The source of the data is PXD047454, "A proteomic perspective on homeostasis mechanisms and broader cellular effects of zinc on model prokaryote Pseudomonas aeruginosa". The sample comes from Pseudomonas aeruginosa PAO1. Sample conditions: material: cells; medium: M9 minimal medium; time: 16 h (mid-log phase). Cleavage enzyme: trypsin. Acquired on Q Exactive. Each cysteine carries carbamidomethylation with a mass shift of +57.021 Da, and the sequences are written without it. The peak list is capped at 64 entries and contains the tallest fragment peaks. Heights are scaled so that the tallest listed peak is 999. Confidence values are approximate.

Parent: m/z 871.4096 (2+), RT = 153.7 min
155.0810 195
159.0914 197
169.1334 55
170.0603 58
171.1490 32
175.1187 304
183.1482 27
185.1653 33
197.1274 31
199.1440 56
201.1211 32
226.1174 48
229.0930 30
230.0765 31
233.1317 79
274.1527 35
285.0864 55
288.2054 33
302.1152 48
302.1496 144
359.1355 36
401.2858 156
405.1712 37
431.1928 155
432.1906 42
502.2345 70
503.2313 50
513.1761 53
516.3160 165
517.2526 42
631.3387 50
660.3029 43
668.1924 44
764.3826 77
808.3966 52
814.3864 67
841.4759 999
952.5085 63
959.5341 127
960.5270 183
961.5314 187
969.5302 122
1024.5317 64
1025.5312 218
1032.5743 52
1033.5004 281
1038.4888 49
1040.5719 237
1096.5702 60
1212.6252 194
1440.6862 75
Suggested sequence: WDGGNGDAQPLDDLLR, probability 99%
Chemical formula: C74H112N22O27; Calculated mass: 1740.8067 Da; Mass error: -1.2 ppm; Explained intensity: 51%; Bonds covered: 11 of 15; Protein: Chemotaxis protein CheA (chpA, Q9I696); Position in protein: 1694-1709; Protein's organism: Pseudomonas aeruginosa; Precursor neutral mass: 1740.805 Da; Order not fixed by the main ion series: W1-D2, G4-N5, G6-D7, P10-L11
Fragment ions: 159.0914 = immonium W; 175.1187 = y1; 226.1174 = internal-QP; 229.0930 = internal-GGN; 230.0765 = internal-DGG; 288.2054 = y2; 302.1152 = b2; 359.1355 = b3; 401.2858 = y3; 513.1761 = b5-NH3; 516.3160 = y4; 631.3387 = y5; 841.4759 = y7; 952.5085 = y8-NH3; 969.5302 = y8; 1040.5719 = y9; 1212.6252 = y11; 1440.6862 = y14